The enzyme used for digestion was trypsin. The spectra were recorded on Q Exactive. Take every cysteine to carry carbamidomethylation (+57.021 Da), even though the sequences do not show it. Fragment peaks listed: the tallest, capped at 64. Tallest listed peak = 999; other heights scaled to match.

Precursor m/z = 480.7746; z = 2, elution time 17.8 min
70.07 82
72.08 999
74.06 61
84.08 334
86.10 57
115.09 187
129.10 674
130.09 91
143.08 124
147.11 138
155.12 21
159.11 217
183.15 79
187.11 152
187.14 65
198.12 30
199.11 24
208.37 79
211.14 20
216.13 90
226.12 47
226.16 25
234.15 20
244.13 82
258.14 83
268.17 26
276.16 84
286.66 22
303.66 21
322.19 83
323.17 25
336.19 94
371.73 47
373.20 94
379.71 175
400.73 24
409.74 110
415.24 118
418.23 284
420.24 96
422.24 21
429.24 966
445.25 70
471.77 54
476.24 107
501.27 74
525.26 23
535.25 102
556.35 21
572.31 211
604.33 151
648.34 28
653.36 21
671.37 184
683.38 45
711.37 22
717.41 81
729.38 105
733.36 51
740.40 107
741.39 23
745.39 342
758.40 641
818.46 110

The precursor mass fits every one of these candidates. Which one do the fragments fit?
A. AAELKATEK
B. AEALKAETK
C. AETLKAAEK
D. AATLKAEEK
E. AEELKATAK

It is D, AATLKAEEK. Tally of matched b and y ions: 6 for A, 2 for B, 4 for C, 11 for D and 2 for E.

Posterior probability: 99%
Assignments: 74.06 [immonium T] | 84.08 [immonium K-NH3] | 86.10 [immonium L/I] | 115.09 [a2] | 129.10 [y1-H2O] | 130.09 [y1-NH3] | 143.08 [b2] | 147.11 [y1] | 216.13 [a3] | 226.12 [b3-H2O] | 244.13 [b3] | 258.14 [y2-H2O] | 276.16 [y2] | 400.73 [y7-H2O++] | 409.74 [y7++] | 445.25 [y8++] | 471.77 [precursor-H2O++] | 476.24 [y4] | 556.35 [b6] | 604.33 [y5] | 717.41 [y6] | 818.46 [y7]